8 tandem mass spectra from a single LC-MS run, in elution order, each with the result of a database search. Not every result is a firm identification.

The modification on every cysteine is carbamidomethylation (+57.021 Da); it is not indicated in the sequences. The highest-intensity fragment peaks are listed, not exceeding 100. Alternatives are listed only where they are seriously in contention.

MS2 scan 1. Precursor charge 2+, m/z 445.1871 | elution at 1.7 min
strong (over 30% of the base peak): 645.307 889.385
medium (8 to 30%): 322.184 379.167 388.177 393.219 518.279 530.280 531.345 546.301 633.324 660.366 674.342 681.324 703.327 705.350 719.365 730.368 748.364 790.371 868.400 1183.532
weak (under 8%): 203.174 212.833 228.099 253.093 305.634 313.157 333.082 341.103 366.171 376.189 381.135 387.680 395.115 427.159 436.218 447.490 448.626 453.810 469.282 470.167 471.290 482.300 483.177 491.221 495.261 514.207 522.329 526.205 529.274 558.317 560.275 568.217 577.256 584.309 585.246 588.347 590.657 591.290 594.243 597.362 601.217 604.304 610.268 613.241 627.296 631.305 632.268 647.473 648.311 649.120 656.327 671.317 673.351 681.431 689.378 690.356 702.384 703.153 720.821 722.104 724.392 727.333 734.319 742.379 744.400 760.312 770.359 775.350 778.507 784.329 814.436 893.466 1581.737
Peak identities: 322.184 [y2+ +FR]; 393.219 [y3+ +A]; 530.280 [y4+ +H]; 645.307 [y5+ +D]; 387.680 [y6++ +E]; 376.189 [y3-NH3+]; 627.296 [y5-H2O+]; 379.167 [y6-NH3++]
Proposed peptides:
1) DEDHAFR (0.85)
Molecular formula: C37H52N12O14
Observed mass: 888.360 Da
Residues whose order the peaks leave open: F6-R7

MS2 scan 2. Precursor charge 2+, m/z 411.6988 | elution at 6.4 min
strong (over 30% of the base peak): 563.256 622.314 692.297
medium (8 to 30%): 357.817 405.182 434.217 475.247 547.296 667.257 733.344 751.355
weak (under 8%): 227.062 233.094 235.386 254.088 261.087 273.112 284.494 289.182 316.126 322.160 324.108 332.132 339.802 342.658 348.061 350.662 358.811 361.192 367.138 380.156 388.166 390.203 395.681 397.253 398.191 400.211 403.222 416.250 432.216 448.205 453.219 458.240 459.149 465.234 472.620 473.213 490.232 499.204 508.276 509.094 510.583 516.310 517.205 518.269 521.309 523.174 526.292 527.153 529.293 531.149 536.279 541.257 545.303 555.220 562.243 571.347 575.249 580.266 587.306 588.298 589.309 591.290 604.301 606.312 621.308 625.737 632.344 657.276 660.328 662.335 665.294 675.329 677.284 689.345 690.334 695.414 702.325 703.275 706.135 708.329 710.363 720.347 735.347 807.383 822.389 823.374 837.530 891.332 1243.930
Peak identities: 289.182 [y3+ +AAK]; 475.247 [y5+ +GE]; 622.314 [y6+ +F]; 751.355 [y7+ +E]; 400.211 [y4-H2O+]; 604.301 [y6-H2O+]; 733.344 [y7-H2O+]; 822.389 [p+]
Proposed peptides:
1) AEFGEAAK (0.85)
Molecular formula: C36H55N9O13
Observed mass: 821.383 Da
Residues whose order the peaks leave open: G4-E5, A6-K8

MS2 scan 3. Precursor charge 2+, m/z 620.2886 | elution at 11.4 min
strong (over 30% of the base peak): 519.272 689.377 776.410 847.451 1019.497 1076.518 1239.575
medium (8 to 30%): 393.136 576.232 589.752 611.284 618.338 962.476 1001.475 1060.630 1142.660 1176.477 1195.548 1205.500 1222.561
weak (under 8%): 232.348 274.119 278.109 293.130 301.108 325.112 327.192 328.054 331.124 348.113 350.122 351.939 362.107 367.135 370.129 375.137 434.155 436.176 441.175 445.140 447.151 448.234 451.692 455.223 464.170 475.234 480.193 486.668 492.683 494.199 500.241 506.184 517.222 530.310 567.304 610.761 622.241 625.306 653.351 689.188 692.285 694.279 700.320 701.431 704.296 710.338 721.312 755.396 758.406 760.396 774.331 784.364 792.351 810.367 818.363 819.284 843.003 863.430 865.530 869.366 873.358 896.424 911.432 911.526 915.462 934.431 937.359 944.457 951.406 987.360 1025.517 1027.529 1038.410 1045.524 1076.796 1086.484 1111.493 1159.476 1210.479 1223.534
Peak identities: none
Proposed peptides: unassigned
Observed mass: 1238.563 Da

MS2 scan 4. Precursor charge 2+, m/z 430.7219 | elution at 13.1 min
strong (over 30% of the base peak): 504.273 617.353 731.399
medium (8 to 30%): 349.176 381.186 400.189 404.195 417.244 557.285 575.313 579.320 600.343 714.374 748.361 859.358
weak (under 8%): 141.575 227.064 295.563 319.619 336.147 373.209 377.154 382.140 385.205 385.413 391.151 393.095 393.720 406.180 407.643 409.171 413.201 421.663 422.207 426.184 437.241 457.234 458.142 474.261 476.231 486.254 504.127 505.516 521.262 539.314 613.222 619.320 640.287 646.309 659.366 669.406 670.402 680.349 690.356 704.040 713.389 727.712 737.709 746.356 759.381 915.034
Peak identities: 417.244 [y3+ +LER]; 504.273 [y4+ +S]; 617.353 [y5+ +L]; 731.399 [y6+ +N]; 557.285 [b5+]; 486.254 [y4-H2O+]; 600.343 [y5-NH3+]; 713.389 [y6-H2O+]; 714.374 [y6-NH3+]; 227.064 [b2-NH3+]; 422.207 [p-NH3++]
Proposed peptides:
1) ENLSLER (0.95)
Molecular formula: C35H61N11O14
Observed mass: 859.429 Da
Residues whose order the peaks leave open: E6-R7

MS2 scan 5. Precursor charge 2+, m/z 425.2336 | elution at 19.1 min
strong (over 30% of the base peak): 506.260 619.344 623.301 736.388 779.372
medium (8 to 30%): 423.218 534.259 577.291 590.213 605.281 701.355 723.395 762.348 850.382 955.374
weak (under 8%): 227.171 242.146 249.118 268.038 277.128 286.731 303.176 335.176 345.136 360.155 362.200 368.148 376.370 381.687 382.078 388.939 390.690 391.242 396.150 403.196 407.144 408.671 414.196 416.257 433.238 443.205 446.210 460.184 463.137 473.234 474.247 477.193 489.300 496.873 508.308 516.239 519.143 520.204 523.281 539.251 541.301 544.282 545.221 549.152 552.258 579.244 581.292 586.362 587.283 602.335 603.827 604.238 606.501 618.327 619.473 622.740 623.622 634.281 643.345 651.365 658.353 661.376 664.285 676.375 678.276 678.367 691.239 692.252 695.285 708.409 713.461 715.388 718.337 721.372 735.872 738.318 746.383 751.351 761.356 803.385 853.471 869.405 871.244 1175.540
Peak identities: 423.218 [y3+ +FEK]; 552.258 [y4+ +E]; 623.301 [y5+ +A]; 736.388 [y6+ +L]; 227.171 [b2+ +IL]; 534.259 [y4-H2O+]; 605.281 [y5-H2O+]; 477.193 [int AEFE]
Proposed peptides:
1) ILAEFEK (0.35)
2) LLAEFEK (0.10)
Observed mass: 848.453 Da

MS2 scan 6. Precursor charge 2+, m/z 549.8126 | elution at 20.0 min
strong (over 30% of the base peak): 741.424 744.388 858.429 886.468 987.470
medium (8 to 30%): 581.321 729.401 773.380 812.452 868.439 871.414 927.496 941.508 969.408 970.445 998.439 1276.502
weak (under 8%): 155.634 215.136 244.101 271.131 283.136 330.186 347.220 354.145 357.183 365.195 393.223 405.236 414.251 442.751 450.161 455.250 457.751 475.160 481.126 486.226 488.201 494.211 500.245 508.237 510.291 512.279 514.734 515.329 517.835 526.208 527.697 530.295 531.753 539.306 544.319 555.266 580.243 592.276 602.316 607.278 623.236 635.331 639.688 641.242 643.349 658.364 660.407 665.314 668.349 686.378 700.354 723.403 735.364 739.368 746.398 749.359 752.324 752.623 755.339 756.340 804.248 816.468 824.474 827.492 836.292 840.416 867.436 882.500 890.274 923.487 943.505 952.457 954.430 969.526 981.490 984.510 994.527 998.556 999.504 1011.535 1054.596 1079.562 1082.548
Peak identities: 544.319 [y5+]; 658.364 [y6+ +N]; 773.380 [y7+ +D]; 886.468 [y8+ +L]
Proposed peptides:
1) IVLDNNGVVR (0.55)
Observed mass: 1097.611 Da

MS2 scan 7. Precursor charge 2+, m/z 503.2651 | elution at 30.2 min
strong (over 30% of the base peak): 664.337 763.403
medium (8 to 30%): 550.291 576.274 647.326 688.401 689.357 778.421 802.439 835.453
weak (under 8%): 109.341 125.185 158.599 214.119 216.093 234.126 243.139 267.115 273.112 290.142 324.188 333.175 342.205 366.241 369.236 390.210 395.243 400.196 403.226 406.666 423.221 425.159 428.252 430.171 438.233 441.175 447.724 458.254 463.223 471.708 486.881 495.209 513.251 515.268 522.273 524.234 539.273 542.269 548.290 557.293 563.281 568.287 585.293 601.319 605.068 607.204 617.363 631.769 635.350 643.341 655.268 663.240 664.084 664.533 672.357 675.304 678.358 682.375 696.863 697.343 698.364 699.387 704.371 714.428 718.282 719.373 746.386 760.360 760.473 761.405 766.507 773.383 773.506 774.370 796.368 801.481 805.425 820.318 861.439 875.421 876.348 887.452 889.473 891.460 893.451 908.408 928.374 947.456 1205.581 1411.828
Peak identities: 290.142 [y2+ +DR]; 403.226 [y3+ +L]; 550.291 [y4+ +F]; 664.337 [y5+ +N]; 763.403 [y6+ +V]; 342.205 [b3+ +EIV]; 273.112 [y2-NH3+]; 746.386 [y6-NH3+]; 324.188 [b3-H2O+]; 438.233 [b4-H2O+]; 585.293 [b5-H2O+]
Proposed peptides:
1) EIVNFLDR (0.90)
Molecular formula: C45H72N12O14
Observed mass: 1004.516 Da
Residues whose order the peaks leave open: E1-I2, D7-R8

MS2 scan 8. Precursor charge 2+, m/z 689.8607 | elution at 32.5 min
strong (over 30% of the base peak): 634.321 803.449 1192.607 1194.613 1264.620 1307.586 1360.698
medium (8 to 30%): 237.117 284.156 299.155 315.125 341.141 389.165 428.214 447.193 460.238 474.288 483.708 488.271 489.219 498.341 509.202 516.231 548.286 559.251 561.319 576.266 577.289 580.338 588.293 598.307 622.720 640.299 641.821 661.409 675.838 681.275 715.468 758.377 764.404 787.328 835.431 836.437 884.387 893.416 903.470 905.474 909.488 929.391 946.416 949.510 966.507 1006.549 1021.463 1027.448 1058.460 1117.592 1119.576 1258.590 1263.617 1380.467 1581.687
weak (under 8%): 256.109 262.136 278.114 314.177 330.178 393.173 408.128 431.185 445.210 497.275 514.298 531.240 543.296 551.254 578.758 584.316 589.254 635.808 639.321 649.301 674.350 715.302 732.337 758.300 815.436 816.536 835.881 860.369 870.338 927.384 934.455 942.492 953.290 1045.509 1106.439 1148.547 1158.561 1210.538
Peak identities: 262.136 [y2+ +DK]; 474.288 [y4+ +LV]; 561.319 [y5+ +S]; 803.449 [y7+ +LE]; 966.507 [y8+ +Y]; 1194.613 [y11+ +GGN]; 576.266 [b6+]; 1117.592 [b11+]; 1119.576 [y10-H2O+]; 559.251 [b6-NH3+]
Proposed peptides:
1) LAGGNYLESLVDK (0.80)
Observed mass: 1377.707 Da

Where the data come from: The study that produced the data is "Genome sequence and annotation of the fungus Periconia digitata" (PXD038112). The sample comes from Periconia digitata. Sample details: strain: Y3 (CNCM I-4278); material: mycelium. Protein cleavage by trypsin. Tandem mass spectra were obtained on timsTOF Pro.